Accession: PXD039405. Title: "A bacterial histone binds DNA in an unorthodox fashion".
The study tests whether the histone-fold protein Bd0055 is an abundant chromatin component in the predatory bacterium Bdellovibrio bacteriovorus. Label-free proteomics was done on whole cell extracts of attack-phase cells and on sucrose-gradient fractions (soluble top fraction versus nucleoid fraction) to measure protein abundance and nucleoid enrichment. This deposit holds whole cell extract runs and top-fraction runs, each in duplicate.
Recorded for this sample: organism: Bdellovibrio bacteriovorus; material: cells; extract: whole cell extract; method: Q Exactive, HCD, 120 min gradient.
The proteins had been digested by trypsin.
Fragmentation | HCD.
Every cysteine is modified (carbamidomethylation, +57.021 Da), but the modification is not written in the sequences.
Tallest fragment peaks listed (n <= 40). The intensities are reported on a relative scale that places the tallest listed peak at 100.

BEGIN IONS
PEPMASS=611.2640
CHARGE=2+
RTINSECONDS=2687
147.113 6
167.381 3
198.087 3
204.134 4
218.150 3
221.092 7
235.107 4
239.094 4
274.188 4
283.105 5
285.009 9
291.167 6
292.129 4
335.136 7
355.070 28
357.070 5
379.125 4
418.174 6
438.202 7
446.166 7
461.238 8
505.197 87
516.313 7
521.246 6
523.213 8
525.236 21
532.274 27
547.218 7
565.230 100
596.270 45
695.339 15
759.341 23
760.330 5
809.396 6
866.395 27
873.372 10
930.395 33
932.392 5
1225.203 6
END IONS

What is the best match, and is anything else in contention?
GAYGNYASM(ox)SGK
Probability: 99%

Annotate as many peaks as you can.
596.27: y6+; 930.40: y9+; 532.27: y6-CH4SO+; 866.40: y9-CH4SO+; 759.34: y7+; 525.24: y5+; 695.34: y7-CH4SO+; 873.37: y8+; 461.24: y5-CH4SO+; 438.20: y4+; 446.17: b5-NH3+; 335.14: internal YGN; 291.17: y3+; 147.11: y1+; 204.13: y2+; 292.13: b3+; 379.13: internal SM(ox)SG

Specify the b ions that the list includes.
b3.

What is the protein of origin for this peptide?
Uncharacterized protein (B9G79_12915, A0A1Z3NA96, Bdellovibrio bacteriovorus), residues 191 to 202.

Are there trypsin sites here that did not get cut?
Zero.